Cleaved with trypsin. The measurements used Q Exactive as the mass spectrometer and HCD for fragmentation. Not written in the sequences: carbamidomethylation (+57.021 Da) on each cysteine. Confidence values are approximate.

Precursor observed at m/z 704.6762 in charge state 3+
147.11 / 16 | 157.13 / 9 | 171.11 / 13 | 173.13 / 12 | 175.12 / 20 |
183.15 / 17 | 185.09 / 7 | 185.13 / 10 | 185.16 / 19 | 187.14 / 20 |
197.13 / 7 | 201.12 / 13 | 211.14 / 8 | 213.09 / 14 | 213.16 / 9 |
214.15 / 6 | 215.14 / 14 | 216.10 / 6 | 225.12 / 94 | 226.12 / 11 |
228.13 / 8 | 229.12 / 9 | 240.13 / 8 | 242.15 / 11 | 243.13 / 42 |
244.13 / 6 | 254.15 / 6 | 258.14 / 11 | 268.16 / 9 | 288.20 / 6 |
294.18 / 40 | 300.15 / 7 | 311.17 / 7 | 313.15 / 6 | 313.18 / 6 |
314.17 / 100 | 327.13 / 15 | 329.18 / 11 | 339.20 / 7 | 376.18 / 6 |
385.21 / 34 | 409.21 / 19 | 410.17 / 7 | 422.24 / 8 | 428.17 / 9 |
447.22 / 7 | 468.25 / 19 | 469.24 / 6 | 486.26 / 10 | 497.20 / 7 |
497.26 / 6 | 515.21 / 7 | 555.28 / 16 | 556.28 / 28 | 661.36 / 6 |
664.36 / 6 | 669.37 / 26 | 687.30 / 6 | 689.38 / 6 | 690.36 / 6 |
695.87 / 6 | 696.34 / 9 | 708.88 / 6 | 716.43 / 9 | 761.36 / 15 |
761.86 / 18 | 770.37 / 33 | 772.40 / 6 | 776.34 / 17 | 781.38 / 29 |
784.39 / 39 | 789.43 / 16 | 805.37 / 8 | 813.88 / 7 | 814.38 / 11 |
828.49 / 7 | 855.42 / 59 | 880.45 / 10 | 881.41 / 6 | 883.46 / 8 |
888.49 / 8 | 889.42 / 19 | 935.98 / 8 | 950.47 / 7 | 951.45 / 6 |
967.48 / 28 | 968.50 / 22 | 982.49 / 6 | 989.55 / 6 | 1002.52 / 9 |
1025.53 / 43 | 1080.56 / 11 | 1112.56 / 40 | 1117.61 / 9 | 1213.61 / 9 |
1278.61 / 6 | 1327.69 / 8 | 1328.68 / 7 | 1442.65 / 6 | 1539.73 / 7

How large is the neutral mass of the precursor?
It is 2111.007 Da, since (m/z − 1.00728) × 3 gives that value.

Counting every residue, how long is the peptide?
It contains 20 residues.

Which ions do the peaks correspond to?
147.11: y(1)+
294.18: y(2)+
409.21: y(3)+
556.28: y(4)+
669.37: y(5)+
784.39: y(6)+
855.42: y(7)+
1025.53: y(9)+
1112.56: y(10)+
1213.61: y(11)+
1539.73: y(14)+
770.37: y(14)++
813.88: y(15)++
243.13: b(2)+
314.17: b(3)+
385.21: b(4)+
486.26: b(5)+
761.36: y(14)-H2O++
761.86: y(14)-NH3++
805.37: y(15)-NH3++
225.12: b(2)-H2O+
468.25: b(5)-H2O+
555.28: b(6)-H2O+
215.14: a(2)+
157.13: int(LA-CO)
171.11: int(VA)
185.09: int(SP)
185.13: int(LA)
201.12: int(DI-CO)
213.09: int(PD)
216.10: int(NT)
229.12: int(DI)
240.13: int(SGL-H2O)
242.15: int(VAA)
244.13: int(AAT)
258.14: int(SGL)
327.13: int(PDN)
329.18: int(SGLA)
376.18: int(DIF)
428.17: int(PDNT)
447.22: int(ADIF)
515.21: int(PDNTS)
814.38: y(15)++ isotope

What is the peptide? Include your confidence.
(ac)-TVAATSPDNTSGLADIFDFK
Chance of being right: 99%

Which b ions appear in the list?
b2, b3, b4 and b5.

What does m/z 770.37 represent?
At m/z 770.37: y(14)++, corresponding to the last 14 residues (PDNTSGLADIFDFK), charge 2+.

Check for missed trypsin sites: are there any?
None present.

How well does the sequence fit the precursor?
Calc. m/z 704.6759, error +0.4 ppm.